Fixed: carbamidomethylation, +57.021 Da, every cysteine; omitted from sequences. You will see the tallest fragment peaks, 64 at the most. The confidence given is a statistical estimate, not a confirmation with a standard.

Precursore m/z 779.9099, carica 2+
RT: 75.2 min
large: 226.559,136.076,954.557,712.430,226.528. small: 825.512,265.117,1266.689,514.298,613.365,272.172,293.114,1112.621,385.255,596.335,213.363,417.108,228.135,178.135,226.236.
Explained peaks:
| m/z | ion |
|---|---|
| 272.172 | y2 +PR |
| 385.255 | y3 +L |
| 514.298 | y4 +E |
| 613.365 | y5 +V |
| 712.430 | y6 +V |
| 825.512 | y7 +L |
| 954.557 | y8 +E |
| 1112.621 | y10 +GT |
| 1266.689 | y12 +GP |
| 293.114 | b2 +YE |
| 596.335 | y5-NH3 |
| 265.117 | a2 |
| 136.076 | imm(Y) |
Proposed sequence: YEGPGTELVVELPR, 99%
Elemental formula: C70H111N17O23; Precursor mass error: +0.9 ppm; Explained intensity: 44%; Cleavages seen: 9 of 13; Taxon: Fervidobacterium gondwanense; Neutral mass: 1557.805 Da; Residues whose order the peaks leave open: Y1-E2, G3-P4, G5-T6, P13-R14

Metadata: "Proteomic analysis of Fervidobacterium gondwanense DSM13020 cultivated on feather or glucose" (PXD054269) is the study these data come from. The sample is from Fervidobacterium gondwanense DSM 13020. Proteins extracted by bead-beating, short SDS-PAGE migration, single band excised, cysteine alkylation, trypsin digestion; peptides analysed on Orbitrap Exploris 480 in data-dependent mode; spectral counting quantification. Recorded for this sample: strain: DSM 13020; genome: CP126501. Proteins were subjected to digestion with trypsin. Spectra from Orbitrap Exploris 480.